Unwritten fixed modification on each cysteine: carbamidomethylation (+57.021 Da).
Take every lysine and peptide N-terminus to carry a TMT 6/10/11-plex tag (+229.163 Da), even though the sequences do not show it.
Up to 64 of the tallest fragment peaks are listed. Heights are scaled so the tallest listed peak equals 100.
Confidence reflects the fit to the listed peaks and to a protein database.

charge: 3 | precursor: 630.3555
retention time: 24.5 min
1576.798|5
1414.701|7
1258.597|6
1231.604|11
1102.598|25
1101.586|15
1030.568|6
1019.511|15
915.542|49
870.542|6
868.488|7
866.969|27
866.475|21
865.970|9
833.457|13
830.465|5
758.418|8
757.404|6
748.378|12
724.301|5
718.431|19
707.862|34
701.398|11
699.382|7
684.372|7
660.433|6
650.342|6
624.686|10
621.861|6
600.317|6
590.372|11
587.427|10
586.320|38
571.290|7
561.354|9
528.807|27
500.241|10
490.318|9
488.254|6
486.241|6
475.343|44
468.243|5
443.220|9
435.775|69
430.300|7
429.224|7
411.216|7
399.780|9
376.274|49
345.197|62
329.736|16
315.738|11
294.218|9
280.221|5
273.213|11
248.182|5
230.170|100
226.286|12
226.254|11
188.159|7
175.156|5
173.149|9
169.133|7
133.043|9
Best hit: KAPDADDQDVK
ID confidence: 99%
Close rivals: -
Modified residues: only the fixed ones; Chemical formula: C73[13C]12H140N17[15N]3O27; Calculated monoisotopic mass: 1888.0510 Da; Bond coverage: 8 of 10; Organism: Homo sapiens; Neutral mass: 1888.045 Da; Residues whose order the peaks leave open: P3-D4, A5-D6
Ions assigned:
1576.798|5 <unknown>
1414.701|7 <b9>
1258.597|6 <unknown>
1231.604|11 <y9>
1102.598|25 <unknown>
1101.586|15 <unknown>
1030.568|6 <unknown>
1019.511|15 <y7>
915.542|49 <unknown>
870.542|6 <b4>
868.488|7 <unknown>
866.969|27 <unknown>
866.475|21 <unknown>
865.970|9 <unknown>
833.457|13 <y5>
830.465|5 <unknown>
758.418|8 <unknown>
757.404|6 <b10^2>
748.378|12 <unknown>
724.301|5 <unknown>
718.431|19 <y4>
707.862|34 <b9^2>
701.398|11 <y4-17>
699.382|7 <unknown>
684.372|7 <unknown>
660.433|6 <unknown>
650.342|6 <b8^2>
624.686|10 <precursor-17^3>
621.861|6 <unknown>
600.317|6 <unknown>
590.372|11 <y3>
587.427|10 <b1>
586.320|38 <b7^2>
571.290|7 <unknown>
561.354|9 <unknown>
528.807|27 <b6^2>
500.241|10 <unknown>
490.318|9 <unknown>
488.254|6 <unknown>
486.241|6 <unknown>
475.343|44 <y2>
468.243|5 <unknown>
443.220|9 <unknown>
435.775|69 <b4^2>
430.300|7 <unknown>
429.224|7 <unknown>
411.216|7 <unknown>
399.780|9 <unknown>
376.274|49 <y1>
345.197|62 <unknown>
329.736|16 <b2^2>
315.738|11 <unknown>
294.218|9 <b1^2>
280.221|5 <unknown>
273.213|11 <unknown>
248.182|5 <unknown>
230.170|100 <cleaved tag>
226.286|12 <unknown>
226.254|11 <unknown>
188.159|7 <unknown>
175.156|5 <unknown>
173.149|9 <unknown>
169.133|7 <unknown>
133.043|9 <unknown>

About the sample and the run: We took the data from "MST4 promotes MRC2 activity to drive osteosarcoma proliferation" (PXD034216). The sample derives from Homo sapiens. Conditions of this sample: strain: SaOS-2; material: osteosarcoma cells; tmt mix: MST4 overexpression and empty vector control, three replicates each. Proteolytic enzyme: trypsin. Instrument: Orbitrap Fusion; fragmentation: HCD.